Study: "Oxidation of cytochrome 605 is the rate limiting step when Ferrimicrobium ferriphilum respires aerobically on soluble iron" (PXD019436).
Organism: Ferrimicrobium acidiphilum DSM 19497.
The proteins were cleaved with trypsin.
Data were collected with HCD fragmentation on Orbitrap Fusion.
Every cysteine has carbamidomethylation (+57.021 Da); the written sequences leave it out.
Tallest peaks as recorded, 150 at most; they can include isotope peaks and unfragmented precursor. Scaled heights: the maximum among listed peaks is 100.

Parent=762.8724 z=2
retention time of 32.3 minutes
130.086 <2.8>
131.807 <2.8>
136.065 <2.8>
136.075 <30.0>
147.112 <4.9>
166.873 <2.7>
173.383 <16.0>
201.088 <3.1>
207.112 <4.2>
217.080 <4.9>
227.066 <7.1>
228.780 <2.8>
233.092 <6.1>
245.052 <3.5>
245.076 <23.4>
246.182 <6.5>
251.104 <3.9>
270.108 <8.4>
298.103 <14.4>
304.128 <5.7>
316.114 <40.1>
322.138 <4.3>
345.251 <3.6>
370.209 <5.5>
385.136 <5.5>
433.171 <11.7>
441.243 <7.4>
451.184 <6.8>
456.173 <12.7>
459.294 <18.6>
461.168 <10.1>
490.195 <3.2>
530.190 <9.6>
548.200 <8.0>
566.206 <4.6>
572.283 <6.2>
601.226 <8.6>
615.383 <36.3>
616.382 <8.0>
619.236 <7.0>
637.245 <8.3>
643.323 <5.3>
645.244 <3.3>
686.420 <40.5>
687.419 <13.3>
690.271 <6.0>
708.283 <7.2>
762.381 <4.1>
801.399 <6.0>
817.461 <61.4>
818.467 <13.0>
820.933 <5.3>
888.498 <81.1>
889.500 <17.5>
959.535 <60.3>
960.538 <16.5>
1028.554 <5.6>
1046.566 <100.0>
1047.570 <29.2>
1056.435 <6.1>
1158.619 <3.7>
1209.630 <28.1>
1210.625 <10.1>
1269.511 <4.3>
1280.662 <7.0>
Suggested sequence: EDAYSAAMAGVNVVK
Estimated probability: 0.99
Precursor error: +0.8 ppm
Share of listed intensity explained: 83%
Cleavages seen: 12 of 14
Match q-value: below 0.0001
From protein: Leucine/isoleucine/valine transporter permease subunit (FEAC_28870, A0A0D8FR04)
Protein positions: 209-223
Order not fixed by the main ion series: E1-D2, G10-V11
Annotated peaks:
  130.09 y1-NH3
  136.08 Imm-Y
  147.11 y1
  217.08 a2
  227.07 b2-H2O
  233.09 int. YS-H2O
  245.08 b2
  246.18 y2
  251.10 int. YS
  298.10 b3-H2O
  304.13 int. AYS-H2O
  316.11 b3
  322.14 int. AYS
  345.25 y3
  370.21 int. GVNV
  459.29 y4
  461.17 b4-H2O
  548.20 b5-H2O
  566.21 b5
  615.38 y6
  616.38 y6 M+1
  619.24 b6-H2O
  637.25 b6
  686.42 y7
  687.42 y7 M+1
  690.27 b7-H2O
  708.28 b7
  817.46 y8
  818.47 y8 M+1
  888.50 y9
  889.50 y9 M+1
  959.54 y10
  960.54 y10 M+1
  1028.55 y11-H2O
  1046.57 y11
  1047.57 y11 M+1
  1209.63 y12
  1210.63 y12 M+1
  1280.66 y13